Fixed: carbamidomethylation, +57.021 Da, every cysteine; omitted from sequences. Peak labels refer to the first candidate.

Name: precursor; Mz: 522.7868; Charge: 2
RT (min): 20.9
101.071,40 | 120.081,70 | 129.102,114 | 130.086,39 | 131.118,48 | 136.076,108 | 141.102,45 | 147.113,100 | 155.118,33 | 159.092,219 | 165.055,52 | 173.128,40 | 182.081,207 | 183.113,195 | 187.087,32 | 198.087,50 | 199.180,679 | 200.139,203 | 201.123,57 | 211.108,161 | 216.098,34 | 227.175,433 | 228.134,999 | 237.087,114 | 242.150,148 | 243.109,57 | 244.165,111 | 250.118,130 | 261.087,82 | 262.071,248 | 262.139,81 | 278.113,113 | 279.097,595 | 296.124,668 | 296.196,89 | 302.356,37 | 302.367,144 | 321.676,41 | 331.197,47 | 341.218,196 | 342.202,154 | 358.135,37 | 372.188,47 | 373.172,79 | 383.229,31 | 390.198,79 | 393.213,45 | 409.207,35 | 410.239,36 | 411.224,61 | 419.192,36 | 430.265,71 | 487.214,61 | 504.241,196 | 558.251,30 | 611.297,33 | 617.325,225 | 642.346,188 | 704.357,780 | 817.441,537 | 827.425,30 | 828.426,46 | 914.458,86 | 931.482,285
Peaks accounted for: immonium Q = 101.07; y1-H2O = 129.10; y1-NH3 = 130.09; y1 = 147.11; internal IS-CO = 173.13; internal IS-H2O = 183.11; a2 = 200.14; internal IS = 201.12; b2-NH3 = 211.11; b2 = 228.13; internal NQ = 243.11; y2 = 262.14; b3 = 341.22; internal NQD = 358.14; y3-H2O = 372.19; y3-NH3 = 373.17; y3 = 390.20; b4-H2O = 410.24; b4-NH3 = 411.22; y4-NH3 = 487.21; y4 = 504.24; y5 = 617.33; y6 = 704.36; y7 = 817.44; y8-NH3 = 914.46; y8 = 931.48
Best candidate: INISLNQDK 0.99
Modified residues: none | Precursor error: -2.0 ppm | Intensity explained: 48% | Neutral mass: 1043.559 Da | Order not fixed by the main ion series: none

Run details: The sample was prepared from Legionella pneumophila. The digestion used trypsin. Data were collected with HCD fragmentation on Q Exactive.